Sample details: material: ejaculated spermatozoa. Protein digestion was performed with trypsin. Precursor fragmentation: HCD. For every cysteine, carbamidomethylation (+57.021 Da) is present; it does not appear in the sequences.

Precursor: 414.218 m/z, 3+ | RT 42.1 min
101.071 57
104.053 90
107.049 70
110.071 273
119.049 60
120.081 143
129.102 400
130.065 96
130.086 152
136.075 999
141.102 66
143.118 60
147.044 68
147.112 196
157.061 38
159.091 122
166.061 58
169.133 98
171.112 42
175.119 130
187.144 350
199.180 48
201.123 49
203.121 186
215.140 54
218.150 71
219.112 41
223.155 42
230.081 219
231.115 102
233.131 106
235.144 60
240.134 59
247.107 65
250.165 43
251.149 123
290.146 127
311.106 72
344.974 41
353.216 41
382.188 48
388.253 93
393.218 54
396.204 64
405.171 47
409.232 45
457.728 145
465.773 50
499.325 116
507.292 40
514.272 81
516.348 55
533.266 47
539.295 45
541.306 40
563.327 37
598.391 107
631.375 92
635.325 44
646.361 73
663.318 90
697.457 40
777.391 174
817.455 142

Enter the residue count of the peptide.
Number of residues: 10.

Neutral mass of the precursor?
It comes to 1239.632 Da, via (m/z − 1.00728) × 3.

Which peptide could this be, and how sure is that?
YM[Oxidation]IWDKGLAK
Match confidence: 99%
Other possibilities: nothing close

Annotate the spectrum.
{"imm. Y": 136.075, "y1-H2O": 129.102, "y1": 147.112, "y1-NH3": 130.086, "y7": 817.455, "imm. W": 159.091, "y5-NH3": 499.325, "y4": 388.253, "y6": 631.375, "imm. M": 104.053, "b2": 311.106, "y2": 218.150, "b2-CH4SO": 247.107, "y5": 516.348, "y8 2+": 465.773, "y2-NH3": 201.123, "y7 2+": 409.232, "y9 2+": 539.295, "y5-NH3 2+": 250.165, "y9-CH4SO 2+": 507.292}

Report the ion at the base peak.
m/z 136.075 is labelled imm. Y, which refers to the immonium ion of tyrosine.

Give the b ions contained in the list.
b2.

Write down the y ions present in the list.
y1, y2, y4, y5, y6, y7, y8 and y9.

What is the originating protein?
GLIPR1-like protein 1 (GLIPR1L1, Q6UWM5), residues 57 to 66.